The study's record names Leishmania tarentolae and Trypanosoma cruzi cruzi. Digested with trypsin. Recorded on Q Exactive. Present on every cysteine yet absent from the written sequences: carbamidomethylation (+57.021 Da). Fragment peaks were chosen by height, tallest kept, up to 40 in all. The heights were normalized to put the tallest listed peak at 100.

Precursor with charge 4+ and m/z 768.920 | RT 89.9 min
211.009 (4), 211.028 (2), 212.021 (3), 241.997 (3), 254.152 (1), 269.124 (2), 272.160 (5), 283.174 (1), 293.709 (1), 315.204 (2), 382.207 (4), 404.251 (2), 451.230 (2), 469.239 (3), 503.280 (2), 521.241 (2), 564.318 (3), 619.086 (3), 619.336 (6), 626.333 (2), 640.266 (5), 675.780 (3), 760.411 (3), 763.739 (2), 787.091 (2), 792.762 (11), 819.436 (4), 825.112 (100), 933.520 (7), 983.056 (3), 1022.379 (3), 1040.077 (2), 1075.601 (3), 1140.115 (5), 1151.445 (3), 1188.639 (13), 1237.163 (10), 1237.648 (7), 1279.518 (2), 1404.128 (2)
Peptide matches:
  SIAAGSLPPEANVAAVRPVPGKHYSKWNR (prob. 90%)
Chemical formula: C138H218N42O38 | Calculated monoisotopic mass: 3071.6417 Da | Share of listed intensity explained: 70% | Protein: Uncharacterized protein (C3747_31g204, A0A2V2X3S7) | Residues: 44-72 | Protein's organism: Trypanosoma cruzi | Precursor neutral mass: 3071.651 Da | Stretches of unproven order: S1-A3, A4-L7, A14-R29
Labelled peaks: y16++ at 933.520, y17++ +V at 983.056, y18++ +N at 1040.077, y19++ +A at 1075.601, y20++ +E at 1140.115, y20+++ at 760.411, y21++ +P at 1188.639, y21+++ at 792.762, y22++ +P at 1237.163, y22+++ at 825.112, b3+ +SIA at 272.160, b3-H2O+ at 254.152, b5-H2O+ at 382.207, b6-H2O+ at 469.239